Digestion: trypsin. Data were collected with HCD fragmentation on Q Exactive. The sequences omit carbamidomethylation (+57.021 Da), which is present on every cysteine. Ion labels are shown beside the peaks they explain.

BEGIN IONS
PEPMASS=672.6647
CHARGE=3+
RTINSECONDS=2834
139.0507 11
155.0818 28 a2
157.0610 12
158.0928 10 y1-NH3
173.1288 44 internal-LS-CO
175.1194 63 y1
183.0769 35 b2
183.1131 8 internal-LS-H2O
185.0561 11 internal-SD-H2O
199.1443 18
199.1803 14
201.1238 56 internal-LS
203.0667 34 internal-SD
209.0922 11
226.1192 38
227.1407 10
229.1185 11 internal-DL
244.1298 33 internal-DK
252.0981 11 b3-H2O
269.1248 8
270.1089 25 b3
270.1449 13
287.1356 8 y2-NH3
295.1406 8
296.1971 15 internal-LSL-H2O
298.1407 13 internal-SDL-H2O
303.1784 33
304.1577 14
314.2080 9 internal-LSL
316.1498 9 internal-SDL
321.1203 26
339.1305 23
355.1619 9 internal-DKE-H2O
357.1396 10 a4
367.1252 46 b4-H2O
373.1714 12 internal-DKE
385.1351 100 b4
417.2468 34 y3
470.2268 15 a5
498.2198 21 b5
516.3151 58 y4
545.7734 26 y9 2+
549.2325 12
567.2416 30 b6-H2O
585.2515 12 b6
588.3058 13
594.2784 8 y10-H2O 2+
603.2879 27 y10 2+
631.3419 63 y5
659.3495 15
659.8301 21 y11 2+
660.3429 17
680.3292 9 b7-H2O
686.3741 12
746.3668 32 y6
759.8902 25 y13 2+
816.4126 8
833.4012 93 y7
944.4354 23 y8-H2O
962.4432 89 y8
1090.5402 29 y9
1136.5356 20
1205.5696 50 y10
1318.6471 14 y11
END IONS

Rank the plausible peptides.
[-17.0265]-QASDLSLIDKESDDVLER
Confidence: 0.99
Not ruled out: nothing close

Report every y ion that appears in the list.
y1, y3, y4, y5, y6, y7, y8, y9, y10, y11 and y13.

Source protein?
Transcription initiation factor TFIID subunit 5 (TAF5, Q15542), residues 509 to 526.

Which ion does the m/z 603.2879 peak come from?
m/z 603.2879 corresponds to y10 2+, i.e. the last 10 residues (DKESDDVLER), charge 2+.

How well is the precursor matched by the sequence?
Since the calculated m/z is 672.6638, the error works out to +1.4 ppm.